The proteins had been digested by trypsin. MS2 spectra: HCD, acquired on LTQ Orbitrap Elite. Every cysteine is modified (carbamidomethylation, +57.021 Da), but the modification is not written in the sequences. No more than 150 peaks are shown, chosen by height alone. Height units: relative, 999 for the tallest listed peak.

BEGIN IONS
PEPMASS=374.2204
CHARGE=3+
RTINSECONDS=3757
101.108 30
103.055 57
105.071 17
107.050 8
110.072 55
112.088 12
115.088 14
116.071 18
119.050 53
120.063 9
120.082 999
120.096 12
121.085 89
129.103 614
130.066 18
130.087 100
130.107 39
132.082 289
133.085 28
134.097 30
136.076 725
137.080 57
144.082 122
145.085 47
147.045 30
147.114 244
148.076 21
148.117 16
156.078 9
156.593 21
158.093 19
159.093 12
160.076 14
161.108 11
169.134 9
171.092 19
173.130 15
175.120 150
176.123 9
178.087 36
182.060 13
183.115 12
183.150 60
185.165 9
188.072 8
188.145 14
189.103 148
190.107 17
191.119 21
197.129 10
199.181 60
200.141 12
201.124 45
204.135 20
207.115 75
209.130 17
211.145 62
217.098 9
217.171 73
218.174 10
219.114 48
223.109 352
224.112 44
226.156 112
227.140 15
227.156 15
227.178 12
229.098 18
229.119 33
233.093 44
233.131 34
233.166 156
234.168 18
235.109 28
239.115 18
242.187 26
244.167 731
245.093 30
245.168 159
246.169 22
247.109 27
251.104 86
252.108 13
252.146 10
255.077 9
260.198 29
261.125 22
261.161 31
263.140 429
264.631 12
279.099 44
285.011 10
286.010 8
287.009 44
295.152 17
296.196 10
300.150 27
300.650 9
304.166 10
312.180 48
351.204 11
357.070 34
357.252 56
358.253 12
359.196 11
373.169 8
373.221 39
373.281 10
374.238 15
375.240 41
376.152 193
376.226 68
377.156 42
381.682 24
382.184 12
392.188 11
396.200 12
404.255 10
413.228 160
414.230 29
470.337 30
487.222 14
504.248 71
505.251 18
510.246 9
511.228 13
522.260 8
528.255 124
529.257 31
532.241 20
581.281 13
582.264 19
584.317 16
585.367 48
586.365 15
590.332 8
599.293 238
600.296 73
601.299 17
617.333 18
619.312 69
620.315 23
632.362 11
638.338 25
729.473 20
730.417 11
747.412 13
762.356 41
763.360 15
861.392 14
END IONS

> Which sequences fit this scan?
FLIKPYDPK
Certainty: 99%

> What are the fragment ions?
imm(F) (120.08) | y2 (244.17) | imm(Y) (136.08) | y1-H2O (129.10) | y1 (147.11) | int PYD (376.15) | y2 M+1 (245.17) | a2 (233.17) | y2-H2O (226.16) | y1-NH3 (130.09) | imm(F) M+1 (121.09) | y4-H2O (504.25) | y5 (619.31) | imm(Y) M+1 (137.08) | int PYD M+1 (377.16) | y1-H2O M+1 (130.11) | b2 (261.16) | imm(K) (101.11) | y5 M+1 (620.32) | y2 M+2 (246.17) | y4-H2O M+1 (505.25) | a2 M+1 (234.17) | y1 M+1 (148.12) | y2-NH3 (227.14) | y6 (747.41) | y3 (359.20) | y4 (522.26)